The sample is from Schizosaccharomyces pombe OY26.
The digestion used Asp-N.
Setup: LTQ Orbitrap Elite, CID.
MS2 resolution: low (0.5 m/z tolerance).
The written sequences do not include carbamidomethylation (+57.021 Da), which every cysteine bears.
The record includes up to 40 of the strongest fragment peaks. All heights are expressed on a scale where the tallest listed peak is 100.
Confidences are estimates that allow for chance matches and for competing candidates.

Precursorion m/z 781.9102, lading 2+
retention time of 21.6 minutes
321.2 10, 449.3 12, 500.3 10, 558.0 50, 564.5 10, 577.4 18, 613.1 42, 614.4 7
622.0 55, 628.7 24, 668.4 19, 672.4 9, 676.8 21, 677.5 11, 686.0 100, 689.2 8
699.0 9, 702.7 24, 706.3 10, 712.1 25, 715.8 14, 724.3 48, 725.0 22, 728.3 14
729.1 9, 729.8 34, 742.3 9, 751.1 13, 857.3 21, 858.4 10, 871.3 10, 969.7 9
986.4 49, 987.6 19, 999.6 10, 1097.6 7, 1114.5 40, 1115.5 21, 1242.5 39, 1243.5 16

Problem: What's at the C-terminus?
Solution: Serine, S.

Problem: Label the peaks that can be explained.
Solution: 321.2 = y3; 449.3 = y4; 558.0 = b9^2+; 577.4 = y5; 622.0 = b10^2+; 686.0 = b11^2+; 689.2 = y6-17; 706.3 = y6; 724.3 = y12^2+; 728.3 = b6; 729.8 = b12^2+; 857.3 = b7; 858.4 = b7 iso1; 986.4 = b8; 1097.6 = b9-17; 1114.5 = b9; 1115.5 = b9 iso1; 1242.5 = b10; 1243.5 = b10 iso1

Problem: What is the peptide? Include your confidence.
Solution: DAKRQEEEKKKSS
Match probability: 99%

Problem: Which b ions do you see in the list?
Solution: b6, b7, b8, b9, b10, b11 and b12.

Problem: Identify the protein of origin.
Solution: Uncharacterized oxidoreductase C215.11c (SPBC215.11c, O94315), residues 294 to 306.

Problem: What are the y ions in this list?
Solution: y3, y4, y5, y6 and y12.

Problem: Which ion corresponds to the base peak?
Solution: That peak, m/z 686.0, is b11^2+: the first 11 residues (DAKRQEEEKKK), charge 2+.